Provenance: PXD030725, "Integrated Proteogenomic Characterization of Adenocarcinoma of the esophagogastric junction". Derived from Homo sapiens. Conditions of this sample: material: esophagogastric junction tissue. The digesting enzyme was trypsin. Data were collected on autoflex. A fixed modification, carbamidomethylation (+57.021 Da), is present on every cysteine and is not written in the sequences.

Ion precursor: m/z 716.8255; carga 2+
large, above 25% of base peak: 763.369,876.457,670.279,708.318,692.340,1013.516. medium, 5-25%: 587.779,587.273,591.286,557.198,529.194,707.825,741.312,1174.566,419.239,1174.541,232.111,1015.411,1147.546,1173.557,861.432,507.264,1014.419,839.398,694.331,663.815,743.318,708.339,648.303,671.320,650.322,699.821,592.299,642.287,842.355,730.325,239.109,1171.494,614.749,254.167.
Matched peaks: 419.24 = y3, 591.29 = y5, 692.34 = y6, 763.37 = y7, 876.46 = y8, 1013.52 = y9, 507.26 = y9^2, 1173.56 = y10, 587.27 = y10^2, 557.20 = b4, 670.28 = b5, 741.31 = b6, 842.36 = b7, 1014.42 = b9, 232.11 = a2, 642.29 = a5, 707.83 = p-H2O^2, 708.32 = p-NH3^2, 587.78 = y10^2 isotope, 1174.57 = y10 isotope
First choice: CVCHLATGDMLR
Confidence: confident
Formula: C57H97N19O18S3
Calculated mass: 1431.6421 Da
Mass error: -4.0 ppm
Share of listed intensity explained: 75%
Backbone bonds with an ion: 7 of 11
Protein match: Adenylate kinase 2, mitochondrial (AK2, P54819)
Location: 40-51
Taxon: Homo sapiens